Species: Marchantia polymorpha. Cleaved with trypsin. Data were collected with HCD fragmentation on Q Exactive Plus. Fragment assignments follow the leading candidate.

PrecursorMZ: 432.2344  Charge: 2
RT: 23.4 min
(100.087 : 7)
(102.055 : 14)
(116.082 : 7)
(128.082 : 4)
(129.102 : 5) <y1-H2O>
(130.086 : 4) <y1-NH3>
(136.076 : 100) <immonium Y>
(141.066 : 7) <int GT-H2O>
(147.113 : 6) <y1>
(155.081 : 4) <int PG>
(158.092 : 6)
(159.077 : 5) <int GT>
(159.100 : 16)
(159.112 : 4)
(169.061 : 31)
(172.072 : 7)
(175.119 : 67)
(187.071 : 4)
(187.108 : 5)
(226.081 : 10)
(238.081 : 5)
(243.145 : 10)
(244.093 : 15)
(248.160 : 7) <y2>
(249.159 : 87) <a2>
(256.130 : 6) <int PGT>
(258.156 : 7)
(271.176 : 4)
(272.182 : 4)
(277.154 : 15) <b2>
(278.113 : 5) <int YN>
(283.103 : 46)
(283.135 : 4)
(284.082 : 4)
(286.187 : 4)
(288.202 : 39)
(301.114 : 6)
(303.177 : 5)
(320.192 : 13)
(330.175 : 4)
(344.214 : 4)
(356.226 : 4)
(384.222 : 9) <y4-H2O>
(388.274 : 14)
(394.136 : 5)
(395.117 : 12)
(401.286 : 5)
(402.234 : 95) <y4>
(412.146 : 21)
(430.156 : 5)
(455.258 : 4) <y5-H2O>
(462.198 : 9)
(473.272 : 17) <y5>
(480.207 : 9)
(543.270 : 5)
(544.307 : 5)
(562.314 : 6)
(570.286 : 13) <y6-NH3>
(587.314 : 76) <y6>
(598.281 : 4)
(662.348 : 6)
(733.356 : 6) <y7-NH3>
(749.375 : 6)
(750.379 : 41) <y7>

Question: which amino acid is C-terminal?
Lysine, i.e. K.

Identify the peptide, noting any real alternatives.
LYNAPGTK (99%)

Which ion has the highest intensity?
Ion: immonium Y. m/z: 136.076. Corresponds to the immonium ion of tyrosine.